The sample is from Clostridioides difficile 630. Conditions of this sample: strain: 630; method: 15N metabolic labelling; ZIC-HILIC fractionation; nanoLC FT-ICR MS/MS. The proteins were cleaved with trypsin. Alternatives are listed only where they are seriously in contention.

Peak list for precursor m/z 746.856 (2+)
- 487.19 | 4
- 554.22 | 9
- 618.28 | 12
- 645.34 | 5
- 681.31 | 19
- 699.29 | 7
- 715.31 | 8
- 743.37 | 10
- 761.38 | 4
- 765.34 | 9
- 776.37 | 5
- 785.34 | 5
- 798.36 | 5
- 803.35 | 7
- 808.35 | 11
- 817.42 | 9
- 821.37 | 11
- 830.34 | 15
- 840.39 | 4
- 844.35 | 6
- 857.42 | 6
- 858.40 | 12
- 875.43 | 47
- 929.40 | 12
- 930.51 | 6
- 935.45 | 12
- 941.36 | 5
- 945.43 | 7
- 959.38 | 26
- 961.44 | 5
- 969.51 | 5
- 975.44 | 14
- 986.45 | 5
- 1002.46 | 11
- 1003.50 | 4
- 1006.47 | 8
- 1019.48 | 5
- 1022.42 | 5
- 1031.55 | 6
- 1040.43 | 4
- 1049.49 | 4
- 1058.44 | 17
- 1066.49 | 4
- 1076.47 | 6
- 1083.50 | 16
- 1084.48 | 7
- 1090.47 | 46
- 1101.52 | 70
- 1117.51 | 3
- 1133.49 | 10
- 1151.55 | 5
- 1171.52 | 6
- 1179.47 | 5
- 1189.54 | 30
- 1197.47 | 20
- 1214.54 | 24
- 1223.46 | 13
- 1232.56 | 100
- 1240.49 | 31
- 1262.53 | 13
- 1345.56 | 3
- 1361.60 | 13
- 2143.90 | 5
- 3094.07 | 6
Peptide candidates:
#1 VGFVDKDNPEMEI - very high
Modified residues: none
Molecular formula: C65H101N15O23S
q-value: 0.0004
Organism: Clostridioides difficile
Order not shown by the fragments: V1-F3, K6-D7, P9-E10
Fragment annotation: {"y5": 618.28, "y8 +KDN": 975.44, "y9 +D": 1090.47, "y10 +V": 1189.54, "b7": 761.38, "b8 +N": 875.43, "b10 +PE": 1101.52, "b11 +M": 1232.56, "b12 +E": 1361.60, "y10-H2O": 1171.52, "b7-H2O": 743.37, "b8-H2O": 857.42, "b8-NH3": 858.40, "b10-H2O": 1083.50, "b11-H2O": 1214.54, "PEME internal": 487.19}